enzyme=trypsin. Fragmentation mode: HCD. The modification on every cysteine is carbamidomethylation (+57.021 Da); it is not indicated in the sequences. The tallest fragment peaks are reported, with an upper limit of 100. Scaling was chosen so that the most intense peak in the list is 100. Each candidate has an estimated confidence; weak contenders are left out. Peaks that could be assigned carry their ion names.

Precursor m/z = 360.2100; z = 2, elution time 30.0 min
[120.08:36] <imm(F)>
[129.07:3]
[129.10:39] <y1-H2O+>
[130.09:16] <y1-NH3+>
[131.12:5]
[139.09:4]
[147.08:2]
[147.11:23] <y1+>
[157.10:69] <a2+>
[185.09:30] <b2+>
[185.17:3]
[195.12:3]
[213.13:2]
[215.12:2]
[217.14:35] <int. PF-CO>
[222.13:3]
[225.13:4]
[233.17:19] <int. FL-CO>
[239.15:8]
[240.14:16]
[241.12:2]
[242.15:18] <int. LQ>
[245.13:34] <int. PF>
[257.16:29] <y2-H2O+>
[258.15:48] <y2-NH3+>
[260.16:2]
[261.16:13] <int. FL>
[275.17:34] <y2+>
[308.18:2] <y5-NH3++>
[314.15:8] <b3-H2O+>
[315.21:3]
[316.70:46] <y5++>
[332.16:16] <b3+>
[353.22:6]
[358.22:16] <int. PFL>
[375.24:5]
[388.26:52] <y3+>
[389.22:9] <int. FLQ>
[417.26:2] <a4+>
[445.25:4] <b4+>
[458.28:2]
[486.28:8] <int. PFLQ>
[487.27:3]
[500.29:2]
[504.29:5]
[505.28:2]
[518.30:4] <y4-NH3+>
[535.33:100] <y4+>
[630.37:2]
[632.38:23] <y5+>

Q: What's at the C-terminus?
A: The residue is lysine (K).

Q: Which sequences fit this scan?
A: SPFLQK (99%)

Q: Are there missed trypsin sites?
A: Count: 0.

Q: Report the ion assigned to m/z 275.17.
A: The peak at m/z 275.17 comes from y2+, that is, the last 2 residues (QK), charge 1+.